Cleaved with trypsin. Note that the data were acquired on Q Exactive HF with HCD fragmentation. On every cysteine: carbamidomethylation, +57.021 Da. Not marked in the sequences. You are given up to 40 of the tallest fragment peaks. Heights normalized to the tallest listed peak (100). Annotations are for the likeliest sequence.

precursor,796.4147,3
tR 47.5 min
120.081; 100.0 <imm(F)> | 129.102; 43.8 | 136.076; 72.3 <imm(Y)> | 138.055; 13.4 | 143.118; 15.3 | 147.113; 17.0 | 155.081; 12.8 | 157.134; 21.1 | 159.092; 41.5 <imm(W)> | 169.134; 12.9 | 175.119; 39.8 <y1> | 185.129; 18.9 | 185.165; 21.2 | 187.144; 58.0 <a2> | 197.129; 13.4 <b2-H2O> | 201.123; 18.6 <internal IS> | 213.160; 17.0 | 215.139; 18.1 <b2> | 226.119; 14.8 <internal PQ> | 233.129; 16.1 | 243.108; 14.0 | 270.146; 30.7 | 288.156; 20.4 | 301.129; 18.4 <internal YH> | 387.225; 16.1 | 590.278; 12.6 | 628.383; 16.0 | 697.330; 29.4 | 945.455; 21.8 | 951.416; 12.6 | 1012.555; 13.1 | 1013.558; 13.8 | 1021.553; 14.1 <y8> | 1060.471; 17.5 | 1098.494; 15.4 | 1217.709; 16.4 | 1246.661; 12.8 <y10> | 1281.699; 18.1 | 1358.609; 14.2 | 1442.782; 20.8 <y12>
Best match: TISETYHIPVPQDWFATLLR (strong, 90%)
PTMs: none
Elemental formula: C112H167N27O31
Precursor mass error: -4.1 ppm
Explained intensity: 47%
Cleavages seen: 5 of 19
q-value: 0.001
Observed mass: 2386.222 Da
Order not fixed by the main ion series: T1-I2, S3-I8, P9-V10, P11-Q12, D13-L19